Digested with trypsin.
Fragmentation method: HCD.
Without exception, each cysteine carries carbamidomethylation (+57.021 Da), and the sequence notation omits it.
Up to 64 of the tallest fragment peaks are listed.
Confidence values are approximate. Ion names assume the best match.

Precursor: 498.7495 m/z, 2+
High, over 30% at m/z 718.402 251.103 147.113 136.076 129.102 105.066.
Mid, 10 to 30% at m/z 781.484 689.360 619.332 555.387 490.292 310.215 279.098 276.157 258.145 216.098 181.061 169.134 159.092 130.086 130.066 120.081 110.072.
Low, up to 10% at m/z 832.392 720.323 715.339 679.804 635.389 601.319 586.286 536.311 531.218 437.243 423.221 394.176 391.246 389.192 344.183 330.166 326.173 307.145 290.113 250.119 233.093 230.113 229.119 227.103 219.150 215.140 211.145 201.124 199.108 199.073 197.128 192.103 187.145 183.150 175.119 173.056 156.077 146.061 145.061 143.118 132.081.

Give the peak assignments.
147.113 = y1, 276.157 = y2, 490.292 = y4, 619.332 = y5, 718.402 = y6, 279.098 = b2, 129.102 = y1-H2O, 130.086 = y1-NH3, 258.145 = y2-H2O, 601.319 = y5-H2O, 251.103 = a2, 187.145 = internal TL-CO, 197.128 = internal TL-H2O, 201.124 = internal VE-CO, 215.140 = internal TL, 229.119 = internal VE, 326.173 = internal ETL-H2O, 330.166 = internal VET, 344.183 = internal ETL, 136.076 = Imm-Y

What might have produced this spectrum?
DYVETLEK
Est. probability: 99%
Runners-up: -